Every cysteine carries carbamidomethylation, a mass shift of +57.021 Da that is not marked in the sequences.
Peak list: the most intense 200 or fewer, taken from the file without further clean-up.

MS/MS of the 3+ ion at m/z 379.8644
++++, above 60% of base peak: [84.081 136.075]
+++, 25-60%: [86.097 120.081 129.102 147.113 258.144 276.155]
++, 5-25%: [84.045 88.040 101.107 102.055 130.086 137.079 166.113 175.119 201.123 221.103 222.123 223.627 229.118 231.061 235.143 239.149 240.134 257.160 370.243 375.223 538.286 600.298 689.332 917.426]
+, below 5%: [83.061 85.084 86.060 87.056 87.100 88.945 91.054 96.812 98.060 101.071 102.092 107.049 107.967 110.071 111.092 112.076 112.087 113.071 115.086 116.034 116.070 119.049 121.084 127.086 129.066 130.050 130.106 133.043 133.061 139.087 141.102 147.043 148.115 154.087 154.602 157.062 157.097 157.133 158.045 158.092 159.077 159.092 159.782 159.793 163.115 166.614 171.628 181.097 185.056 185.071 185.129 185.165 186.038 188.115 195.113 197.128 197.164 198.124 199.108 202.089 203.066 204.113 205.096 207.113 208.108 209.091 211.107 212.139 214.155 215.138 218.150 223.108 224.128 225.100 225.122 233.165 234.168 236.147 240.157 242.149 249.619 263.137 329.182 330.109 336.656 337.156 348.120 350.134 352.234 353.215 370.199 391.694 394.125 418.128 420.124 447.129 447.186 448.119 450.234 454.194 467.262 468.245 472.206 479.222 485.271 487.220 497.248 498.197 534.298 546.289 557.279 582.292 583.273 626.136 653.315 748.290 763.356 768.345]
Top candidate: KQIN[Deamidated]DYVEK, 0.99
Calculated monoisotopic mass: 1136.5714 Da
Error: +0.0 ppm
Backbone bonds with an ion: 7 of 8
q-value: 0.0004
Protein: Alpha-1-antitrypsin (SERPINA1, P01009)
Location: 179-187
Protein's organism: Homo sapiens
Marked peaks:
immonium E-18 84.05
immonium K-17 84.08
immonium K-17 M+1 85.08
immonium L/I 86.10
immonium L/I M+1 87.10
immonium D 88.04
immonium Q 101.07
a1 101.11
immonium E 102.06
b2-18^2 120.08
y1-18 129.10
y1-17 130.09
y1-18 M+1 130.11
immonium Y 136.08
immonium Y M+1 137.08
y1 147.11
y1 M+1 148.12
y3^2 188.12
int. IN[Deamidated]-28 201.12
int. N[Deamidated]D-28 203.07
int. QI-28 214.16
int. IN[Deamidated] 229.12
int. N[Deamidated]D 231.06
int. YV-28 235.14
int. YV-28 M+1 236.15
b2-18 239.15
b2-17 240.13
int. QI 242.15
b2 257.16
y2-18 258.14
int. YV 263.14
y2 276.16
b3-18 352.23
b3-17 353.22
b3 370.24
y3 375.22
int. N[Deamidated]DY 394.13
b4-18 467.26
b4-17 468.25
int. QIN[Deamidated]D 472.21
b4 485.27
y4 538.29
b5-18 582.29
b5-17 583.27
b5 600.30
y5 653.32
b6 763.36
y6 768.35

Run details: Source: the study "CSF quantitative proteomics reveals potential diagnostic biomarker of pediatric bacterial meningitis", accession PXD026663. The sample was sourced from Homo sapiens. Sample details: material: cerebrospinal fluid. The enzyme used for digestion was trypsin. These spectra were measured on Q Exactive. The software merged each recognised isotope cluster into one peak at charge 1.